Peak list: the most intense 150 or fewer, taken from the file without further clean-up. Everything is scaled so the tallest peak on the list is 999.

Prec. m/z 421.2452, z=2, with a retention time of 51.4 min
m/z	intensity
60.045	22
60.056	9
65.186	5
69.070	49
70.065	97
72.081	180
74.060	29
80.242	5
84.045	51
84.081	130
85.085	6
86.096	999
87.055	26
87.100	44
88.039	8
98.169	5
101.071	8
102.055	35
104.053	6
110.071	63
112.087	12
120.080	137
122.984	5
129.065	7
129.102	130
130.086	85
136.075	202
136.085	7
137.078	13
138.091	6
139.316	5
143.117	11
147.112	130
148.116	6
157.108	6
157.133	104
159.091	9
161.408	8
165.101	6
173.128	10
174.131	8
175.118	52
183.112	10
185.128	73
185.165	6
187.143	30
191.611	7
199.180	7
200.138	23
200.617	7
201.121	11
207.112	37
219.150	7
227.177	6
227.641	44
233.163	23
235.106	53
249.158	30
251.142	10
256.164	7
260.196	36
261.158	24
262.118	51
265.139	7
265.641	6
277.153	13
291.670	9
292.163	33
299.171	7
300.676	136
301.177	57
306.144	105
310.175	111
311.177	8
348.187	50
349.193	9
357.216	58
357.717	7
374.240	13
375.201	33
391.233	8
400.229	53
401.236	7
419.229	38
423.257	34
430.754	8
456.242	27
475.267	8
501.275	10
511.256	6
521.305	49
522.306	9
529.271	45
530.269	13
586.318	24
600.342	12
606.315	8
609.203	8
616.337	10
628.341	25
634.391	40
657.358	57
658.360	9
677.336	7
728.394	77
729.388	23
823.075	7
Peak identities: 84.08: immonium K-NH3, 85.09: immonium K-NH3 13C, 86.10: immonium L/I, 87.10: immonium L/I 13C, 129.10: y1-H2O, 130.09: y1-NH3, 136.08: immonium Y, 137.08: immonium Y 13C, 147.11: y1, 148.12: y1 13C, 157.13: a2, 185.13: b2, 207.11: int AY-CO, 235.11: int AY, 249.16: int YL-CO, 256.16: b3, 277.15: int YL, 292.16: y2-H2O, 306.14: int AAY, 310.18: y2, 311.18: y2 13C, 348.19: int AYL, 349.19: int AYL 13C, 391.23: a4, 419.23: b4, 423.26: y3, 511.26: int AYLY, 586.32: y4, 657.36: y5, 658.36: y5 13C, 728.39: y6
Likeliest peptide: IAAYLYK, probability 99%
Molecular formula: C42H64N8O10 | Theoretical neutral mass: 840.4745 Da | Intensity explained: 58% | From protein: Clathrin heavy chain (MEDL_5852, A0A8S3Q3R5) | Position in protein: 1541-1547 | Observed mass: 840.476 Da | Residues whose order the peaks leave open: none

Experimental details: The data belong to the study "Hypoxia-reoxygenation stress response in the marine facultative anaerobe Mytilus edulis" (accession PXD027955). Origin (species): Mytilus edulis. Enzyme: trypsin. Spectra were acquired on Q Exactive.